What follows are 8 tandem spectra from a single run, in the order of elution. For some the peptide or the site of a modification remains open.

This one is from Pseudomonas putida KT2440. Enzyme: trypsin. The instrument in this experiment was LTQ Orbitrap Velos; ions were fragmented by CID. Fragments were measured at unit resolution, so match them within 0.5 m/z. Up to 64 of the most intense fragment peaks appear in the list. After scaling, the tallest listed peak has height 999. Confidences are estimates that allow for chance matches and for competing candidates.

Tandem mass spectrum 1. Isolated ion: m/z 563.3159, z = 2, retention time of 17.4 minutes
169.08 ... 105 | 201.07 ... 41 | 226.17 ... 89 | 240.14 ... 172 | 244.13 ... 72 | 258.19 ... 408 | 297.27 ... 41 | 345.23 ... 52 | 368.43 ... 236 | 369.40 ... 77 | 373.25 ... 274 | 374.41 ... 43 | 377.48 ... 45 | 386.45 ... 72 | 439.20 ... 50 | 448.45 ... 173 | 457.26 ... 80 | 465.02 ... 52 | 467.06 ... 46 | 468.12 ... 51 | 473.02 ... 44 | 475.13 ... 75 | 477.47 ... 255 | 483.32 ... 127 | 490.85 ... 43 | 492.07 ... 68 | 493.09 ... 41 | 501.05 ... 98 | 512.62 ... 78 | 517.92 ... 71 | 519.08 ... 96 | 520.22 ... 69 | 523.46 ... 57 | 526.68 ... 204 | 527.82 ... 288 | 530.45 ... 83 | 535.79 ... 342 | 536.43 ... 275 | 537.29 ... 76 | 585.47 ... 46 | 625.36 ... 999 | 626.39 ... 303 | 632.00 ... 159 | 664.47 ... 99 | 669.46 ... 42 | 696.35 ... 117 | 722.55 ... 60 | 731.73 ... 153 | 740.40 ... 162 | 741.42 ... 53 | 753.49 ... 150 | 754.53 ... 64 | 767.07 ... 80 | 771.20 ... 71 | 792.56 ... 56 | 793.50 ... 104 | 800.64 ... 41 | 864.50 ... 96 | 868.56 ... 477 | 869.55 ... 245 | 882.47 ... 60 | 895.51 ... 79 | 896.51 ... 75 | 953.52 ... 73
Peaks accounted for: 226.17 b3-H2O | 240.14 y3-H2O | 244.13 b3 | 258.19 y3 | 345.23 a4 | 373.25 b4 | 374.41 b4 isotope | 439.20 y5-H2O | 457.26 y5 | 477.47 y10^2+ | 483.32 b5-H2O | 625.36 y7 | 626.39 y7 isotope | 669.46 b7 | 740.40 b8 | 741.42 b8 isotope | 753.49 y8 | 754.53 y8 isotope | 864.50 y9-H2O | 868.56 b9 | 869.55 b9 isotope | 882.47 y9 | 953.52 y10
Best hit: TAAEKPAAKPAA - 99%

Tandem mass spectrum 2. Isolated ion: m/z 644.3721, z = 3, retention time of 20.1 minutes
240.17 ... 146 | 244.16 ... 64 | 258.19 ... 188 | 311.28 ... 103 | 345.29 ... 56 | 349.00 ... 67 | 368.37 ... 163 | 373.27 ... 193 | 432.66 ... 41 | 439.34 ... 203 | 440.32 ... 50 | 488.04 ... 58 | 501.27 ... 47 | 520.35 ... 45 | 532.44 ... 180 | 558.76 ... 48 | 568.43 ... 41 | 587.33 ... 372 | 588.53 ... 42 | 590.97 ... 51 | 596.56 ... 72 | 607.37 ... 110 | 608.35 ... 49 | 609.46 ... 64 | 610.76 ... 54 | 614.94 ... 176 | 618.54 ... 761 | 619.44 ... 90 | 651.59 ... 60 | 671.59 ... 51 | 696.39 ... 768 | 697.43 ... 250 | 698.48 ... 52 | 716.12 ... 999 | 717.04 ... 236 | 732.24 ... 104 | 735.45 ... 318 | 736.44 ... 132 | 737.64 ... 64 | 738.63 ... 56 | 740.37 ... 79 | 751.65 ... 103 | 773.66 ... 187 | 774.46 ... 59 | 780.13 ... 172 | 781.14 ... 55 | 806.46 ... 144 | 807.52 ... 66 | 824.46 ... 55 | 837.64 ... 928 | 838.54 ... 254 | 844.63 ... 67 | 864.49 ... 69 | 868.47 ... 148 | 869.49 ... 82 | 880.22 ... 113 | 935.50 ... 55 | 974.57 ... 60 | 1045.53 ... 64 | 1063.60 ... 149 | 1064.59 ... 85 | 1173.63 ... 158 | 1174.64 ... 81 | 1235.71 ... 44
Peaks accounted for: 240.17 y3-H2O | 244.16 b3 | 258.19 y3 | 373.27 b4 | 501.27 b5 | 532.44 y12^2+ | 587.33 y19^3+ | 596.56 y13^2+ | 609.46 b13-H2O^2+ | 614.94 b20^3+ | 618.54 b13^2+ | 696.39 y8 | 697.43 y8 isotope | 716.12 y16^2+ | 740.37 b8 | 773.66 b17^2+ | 780.13 y17^2+ | 806.46 y9-H2O | 824.46 y9 | 837.64 b18^2+ | 844.63 y18^2+ | 868.47 b9 | 869.49 b9 isotope | 880.22 y19^2+ | 1063.60 y12 | 1064.59 y12 isotope | 1235.71 b13
Best hit: TAAEKPAAKPAAKPAAAKPAA - 99%

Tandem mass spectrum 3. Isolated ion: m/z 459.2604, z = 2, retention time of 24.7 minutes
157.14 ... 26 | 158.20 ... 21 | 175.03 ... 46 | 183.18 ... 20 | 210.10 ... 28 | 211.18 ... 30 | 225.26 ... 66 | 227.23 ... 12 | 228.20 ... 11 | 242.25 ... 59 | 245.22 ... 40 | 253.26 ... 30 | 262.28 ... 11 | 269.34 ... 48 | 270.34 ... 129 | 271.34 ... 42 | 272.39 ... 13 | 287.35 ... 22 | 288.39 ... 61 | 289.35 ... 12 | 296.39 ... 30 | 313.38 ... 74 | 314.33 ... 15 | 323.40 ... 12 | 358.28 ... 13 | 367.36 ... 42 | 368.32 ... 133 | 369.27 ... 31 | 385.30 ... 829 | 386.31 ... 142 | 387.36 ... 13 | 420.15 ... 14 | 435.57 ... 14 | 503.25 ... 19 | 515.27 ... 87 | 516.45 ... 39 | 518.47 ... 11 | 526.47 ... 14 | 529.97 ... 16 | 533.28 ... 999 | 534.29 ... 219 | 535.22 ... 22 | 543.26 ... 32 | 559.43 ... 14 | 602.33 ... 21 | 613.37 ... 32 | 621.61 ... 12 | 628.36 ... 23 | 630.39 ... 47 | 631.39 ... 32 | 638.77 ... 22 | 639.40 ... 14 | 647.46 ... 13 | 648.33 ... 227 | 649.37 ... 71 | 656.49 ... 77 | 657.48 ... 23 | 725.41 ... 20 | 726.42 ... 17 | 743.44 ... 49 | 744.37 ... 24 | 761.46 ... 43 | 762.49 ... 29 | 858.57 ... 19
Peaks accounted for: 157.14 y1-H2O | 175.03 y1 | 242.25 a2 | 245.22 y2-NH3 | 253.26 b2-NH3 | 270.34 b2 | 367.36 b3-H2O | 368.32 b3-NH3 | 369.27 b3-NH3 isotope | 385.30 b3 | 386.31 b3 isotope | 515.27 y5-H2O or a5 | 533.28 y5 | 534.29 y5 isotope | 543.26 b5 | 630.39 y6-H2O | 648.33 y6 | 649.37 y6 isotope | 656.49 b6 | 657.48 b6 isotope | 761.46 y7
Best hit: RLN[+0.9840]SAISR - 99%

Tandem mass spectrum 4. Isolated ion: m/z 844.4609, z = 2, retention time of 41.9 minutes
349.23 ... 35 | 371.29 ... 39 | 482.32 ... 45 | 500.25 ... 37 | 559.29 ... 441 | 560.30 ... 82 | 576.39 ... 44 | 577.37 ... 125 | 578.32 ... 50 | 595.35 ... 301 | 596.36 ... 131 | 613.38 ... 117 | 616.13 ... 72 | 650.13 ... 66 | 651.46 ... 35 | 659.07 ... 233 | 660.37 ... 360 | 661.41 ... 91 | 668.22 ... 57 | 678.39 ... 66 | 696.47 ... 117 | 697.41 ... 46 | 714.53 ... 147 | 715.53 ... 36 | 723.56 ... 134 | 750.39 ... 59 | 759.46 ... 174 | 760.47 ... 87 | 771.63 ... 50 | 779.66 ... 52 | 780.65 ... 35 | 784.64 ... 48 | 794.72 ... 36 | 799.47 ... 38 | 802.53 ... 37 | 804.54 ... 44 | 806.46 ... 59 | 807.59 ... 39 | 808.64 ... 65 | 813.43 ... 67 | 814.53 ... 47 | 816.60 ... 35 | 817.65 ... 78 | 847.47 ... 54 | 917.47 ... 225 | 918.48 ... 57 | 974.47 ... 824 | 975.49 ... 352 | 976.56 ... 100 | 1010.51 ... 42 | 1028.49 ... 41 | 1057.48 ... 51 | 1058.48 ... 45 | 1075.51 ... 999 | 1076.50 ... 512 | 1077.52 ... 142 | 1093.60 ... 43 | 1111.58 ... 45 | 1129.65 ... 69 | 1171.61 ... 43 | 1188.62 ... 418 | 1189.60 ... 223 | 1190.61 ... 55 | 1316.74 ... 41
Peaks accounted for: 349.23 y3 | 482.32 b4-H2O | 500.25 b4 | 559.29 y5 | 560.30 y5 isotope | 613.38 b5 | 659.07 y13^2+ | 660.37 y6 | 661.41 y6 isotope | 696.47 b6-H2O | 714.53 b6 or y14-H2O^2+ | 723.56 y14^2+ | 759.46 y7 | 760.47 y7 isotope | 917.47 y9 | 918.48 y9 isotope | 974.47 y10 | 975.49 y10 isotope | 1010.51 b10-H2O | 1028.49 b10 | 1057.48 y11-H2O | 1075.51 y11 | 1076.50 y11 isotope | 1111.58 b11-H2O | 1129.65 b11 | 1171.61 y12-NH3 | 1188.62 y12 | 1189.60 y12 isotope | 1316.74 y13
Best hit: Q[+0.9840]IEKLTGASVTPISSR - 98%

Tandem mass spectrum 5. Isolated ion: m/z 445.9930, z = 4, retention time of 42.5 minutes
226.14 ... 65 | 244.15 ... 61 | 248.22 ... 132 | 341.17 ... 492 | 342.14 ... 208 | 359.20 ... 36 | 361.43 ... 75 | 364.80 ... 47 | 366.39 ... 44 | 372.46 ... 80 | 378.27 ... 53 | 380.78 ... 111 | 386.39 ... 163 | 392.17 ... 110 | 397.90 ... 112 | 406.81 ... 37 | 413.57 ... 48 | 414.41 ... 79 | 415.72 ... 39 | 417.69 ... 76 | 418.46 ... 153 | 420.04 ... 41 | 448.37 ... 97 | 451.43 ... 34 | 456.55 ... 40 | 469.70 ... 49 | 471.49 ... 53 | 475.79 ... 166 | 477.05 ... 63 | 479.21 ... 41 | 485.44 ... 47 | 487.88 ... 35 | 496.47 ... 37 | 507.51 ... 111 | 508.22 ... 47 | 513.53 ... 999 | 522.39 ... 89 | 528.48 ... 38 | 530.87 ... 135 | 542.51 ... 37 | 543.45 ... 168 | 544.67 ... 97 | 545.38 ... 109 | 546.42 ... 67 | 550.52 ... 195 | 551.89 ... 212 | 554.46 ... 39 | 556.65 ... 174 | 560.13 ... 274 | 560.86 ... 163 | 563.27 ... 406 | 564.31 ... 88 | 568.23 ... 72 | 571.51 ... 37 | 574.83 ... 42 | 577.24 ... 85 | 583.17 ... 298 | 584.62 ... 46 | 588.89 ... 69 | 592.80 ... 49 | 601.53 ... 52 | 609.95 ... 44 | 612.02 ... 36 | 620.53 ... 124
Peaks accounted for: no assignments
Best hit: not identified

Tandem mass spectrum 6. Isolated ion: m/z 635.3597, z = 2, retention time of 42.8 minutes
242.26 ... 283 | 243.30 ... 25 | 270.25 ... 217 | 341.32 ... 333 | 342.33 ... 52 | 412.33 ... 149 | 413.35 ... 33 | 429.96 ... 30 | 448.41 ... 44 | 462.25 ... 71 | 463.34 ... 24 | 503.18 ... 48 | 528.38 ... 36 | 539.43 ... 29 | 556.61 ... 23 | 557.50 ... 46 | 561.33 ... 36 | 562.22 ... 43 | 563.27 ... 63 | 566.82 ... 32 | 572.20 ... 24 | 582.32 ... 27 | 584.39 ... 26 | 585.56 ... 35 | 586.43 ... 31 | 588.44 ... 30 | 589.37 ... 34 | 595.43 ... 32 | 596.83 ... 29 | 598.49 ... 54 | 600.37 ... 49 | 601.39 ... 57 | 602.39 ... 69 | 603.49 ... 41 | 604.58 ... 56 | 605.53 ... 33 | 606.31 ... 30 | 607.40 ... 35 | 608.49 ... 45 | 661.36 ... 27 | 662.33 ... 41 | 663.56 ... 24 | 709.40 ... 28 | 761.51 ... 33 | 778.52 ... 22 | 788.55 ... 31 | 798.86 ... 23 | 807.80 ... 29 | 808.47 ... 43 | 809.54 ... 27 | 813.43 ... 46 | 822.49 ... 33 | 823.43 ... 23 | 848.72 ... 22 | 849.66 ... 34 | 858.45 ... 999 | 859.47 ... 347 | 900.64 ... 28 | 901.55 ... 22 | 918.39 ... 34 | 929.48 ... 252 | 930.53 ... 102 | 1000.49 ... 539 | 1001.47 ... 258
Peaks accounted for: 242.26 a2 | 270.25 b2 | 341.32 b3 | 412.33 b4 | 413.35 b4 isotope | 462.25 y4 | 463.34 y4 isotope | 561.33 y5 | 709.40 b7 | 761.51 y7 | 808.47 b8 | 809.54 b8 isotope | 858.45 y8 | 859.47 y8 isotope | 929.48 y9 | 930.53 y9 isotope | 1000.49 y10 | 1001.47 y10 isotope
Best hit: [+57.0215]-VLAAPEAVSTVR - 65%

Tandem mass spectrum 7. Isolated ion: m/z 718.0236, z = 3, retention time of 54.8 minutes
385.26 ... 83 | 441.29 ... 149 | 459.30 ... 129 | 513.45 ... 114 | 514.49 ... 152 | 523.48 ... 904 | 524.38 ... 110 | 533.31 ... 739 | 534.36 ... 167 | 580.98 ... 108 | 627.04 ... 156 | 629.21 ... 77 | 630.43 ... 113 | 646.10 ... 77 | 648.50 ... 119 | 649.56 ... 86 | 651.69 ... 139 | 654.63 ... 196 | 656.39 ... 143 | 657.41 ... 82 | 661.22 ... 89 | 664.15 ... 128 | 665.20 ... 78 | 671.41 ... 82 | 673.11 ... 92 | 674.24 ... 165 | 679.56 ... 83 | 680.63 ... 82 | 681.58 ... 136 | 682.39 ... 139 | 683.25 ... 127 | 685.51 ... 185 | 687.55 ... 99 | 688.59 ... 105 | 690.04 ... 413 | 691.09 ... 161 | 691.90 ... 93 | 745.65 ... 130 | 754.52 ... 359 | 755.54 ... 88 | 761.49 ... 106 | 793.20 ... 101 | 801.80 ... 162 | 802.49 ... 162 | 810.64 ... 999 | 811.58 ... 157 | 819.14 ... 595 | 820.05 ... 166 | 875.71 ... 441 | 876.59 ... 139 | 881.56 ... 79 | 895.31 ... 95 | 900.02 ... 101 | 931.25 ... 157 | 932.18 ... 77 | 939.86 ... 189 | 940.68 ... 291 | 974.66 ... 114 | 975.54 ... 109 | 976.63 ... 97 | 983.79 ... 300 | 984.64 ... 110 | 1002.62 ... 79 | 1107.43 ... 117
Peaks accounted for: 523.48 y9^2+ | 533.31 y5 | 534.36 y5 isotope | 580.98 y10^2+ | 648.50 y6 | 654.63 y11^2+ | 690.04 y12^2+ | 754.52 y13^2+ | 761.49 y7 | 810.64 b13^2+ | 819.14 y14^2+ | 875.71 y15^2+ | 983.79 y17^2+ | 1107.43 b9
Best hit: WSELEEAFDKRLN[+0.9840]SAISR - 98%

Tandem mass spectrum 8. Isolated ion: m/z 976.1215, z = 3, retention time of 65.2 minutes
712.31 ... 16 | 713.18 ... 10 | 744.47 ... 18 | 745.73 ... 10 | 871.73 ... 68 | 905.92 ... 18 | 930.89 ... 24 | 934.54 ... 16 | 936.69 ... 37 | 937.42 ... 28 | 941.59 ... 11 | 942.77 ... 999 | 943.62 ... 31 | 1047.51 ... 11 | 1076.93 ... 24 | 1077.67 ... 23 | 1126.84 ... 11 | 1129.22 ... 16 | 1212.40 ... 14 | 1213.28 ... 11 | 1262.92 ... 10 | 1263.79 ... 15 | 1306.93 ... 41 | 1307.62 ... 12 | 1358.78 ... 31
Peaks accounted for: no assignments
Best hit: unidentified